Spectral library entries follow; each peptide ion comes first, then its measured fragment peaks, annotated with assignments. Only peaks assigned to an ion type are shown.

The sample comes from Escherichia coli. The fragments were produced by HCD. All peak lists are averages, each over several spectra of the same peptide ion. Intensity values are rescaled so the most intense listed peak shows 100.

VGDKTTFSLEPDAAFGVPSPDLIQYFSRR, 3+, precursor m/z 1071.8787
272.1267 : 8 b3
301.1534 : 9 internal-GDK
382.2112 : 7 b4-18
400.2222 : 25 b4
501.2707 : 30 b5
541.8132 : 25 y8^2
567.3140 : 10 internal-PDLIQ
584.3095 : 11 b6-18
602.3186 : 14 b6
730.3818 : 26 internal-PDLIQY
739.8965 : 46 y12^2
749.3879 : 22 b7
817.9410 : 9 y14^2
818.4334 : 11 y14^2 M+1
836.4206 : 10 b8
949.5039 : 12 b9
962.5153 : 67 y17^2
981.5076 : 10 y26^3
1038.8572 : 7 y28^3
1060.5414 : 18 b10-18
1065.8805 : 13 p-18^3
1068.5552 : 100 y19^2
1078.5503 : 25 b10
1082.6179 : 15 y8
1124.0686 : 8 y20-18^2
1124.5732 : 12 y20-17^2
1133.0822 : 31 y20^2
1189.6272 : 30 y21^2
1233.1404 : 69 y22^2
1290.6320 : 8 b12
1306.6713 : 53 y23^2
1357.1946 : 65 y24^2
1407.7202 : 68 y25^2
1461.7596 : 16 y12-17
1478.7809 : 10 y12
1735.8582 : 8 b17
Assignment confidence: almost certain, 99%

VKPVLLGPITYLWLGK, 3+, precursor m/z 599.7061
129.1027 : 100 y1-18
130.0868 : 6 y1-17
136.0761 : 28 Imm-Y
147.1133 : 10 y1
159.0922 : 16 Imm-W
186.1243 : 6 y2-18
204.1348 : 30 y2
211.1447 : 15 b2-17
228.1713 : 14 b2
310.2132 : 37 internal-PVL
317.2192 : 29 y3
423.2978 : 15 internal-PVLL
463.2344 : 8 internal-YLW
503.2990 : 36 y4
545.8201 : 7 y9^2
564.2831 : 9 internal-TYLW
616.3831 : 30 y5
690.4588 : 8 b7-17
707.4852 : 27 b7
779.4470 : 28 y6
880.4952 : 57 y7
993.5787 : 13 y8
1090.6313 : 9 y9
1147.6541 : 13 y10
Assignment confidence: almost certain, 99%

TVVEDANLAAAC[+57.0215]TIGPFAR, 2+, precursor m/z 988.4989
155.0812 : 11 internal-GP
157.1328 : 9 internal-LA-28
158.0924 : 9 y1-17
171.1125 : 9 internal-IG
171.1493 : 7 internal-VV-28
173.1284 : 78 a2
175.1189 : 62 y1
185.1282 : 16 internal-LA
186.0869 : 11 internal-AN
197.1286 : 9 internal-TI-18
199.1439 : 11 internal-VV
201.1231 : 84 b2
215.1383 : 10 internal-TI
228.1339 : 18 internal-NL
229.1172 : 23 internal-VE
245.0758 : 9 internal-ED
245.1280 : 7 internal-PF
246.1555 : 12 y2
282.1805 : 10 b3-18
300.1913 : 13 b3
301.1134 : 7 internal-DAN
344.1448 : 26 internal-VED
473.2496 : 16 y4-17
490.2771 : 23 y4
530.2723 : 16 y5-17
547.2985 : 58 y5
660.3793 : 15 y6
761.4311 : 16 y7
842.4228 : 10 b8
921.4601 : 33 y8
992.4956 : 42 y9
1063.5350 : 76 y10
1134.5699 : 100 y11
1247.6573 : 30 y12
1361.6968 : 29 y13
1432.7264 : 17 y14
1547.7596 : 14 y15
Assignment confidence: almost certain, 99%

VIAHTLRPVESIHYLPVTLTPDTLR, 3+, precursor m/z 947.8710
197.1285 : 9 internal-PV
213.1598 : 7 b2
273.1349 : 7 internal-HY-28
298.1762 : 7 internal-PVT
301.1298 : 8 internal-HY
389.2505 : 19 y3
584.3040 : 7 y5-17
601.3316 : 9 y5
602.3443 : 20 b11^2
649.8818 : 8 b12-18^2
658.8882 : 9 b12^2
702.3788 : 7 y6
727.4172 : 27 b13^2
791.4895 : 4 b7
808.9495 : 13 b14^2
815.4633 : 6 y7
865.4916 : 10 b15^2
1015.5801 : 7 y9
1112.6309 : 100 y10
1203.6874 : 9 b11
1225.7163 : 21 y11
1288.7751 : 25 a12
1316.7687 : 37 b12
1388.7778 : 13 y12
Assignment confidence: almost certain, 99%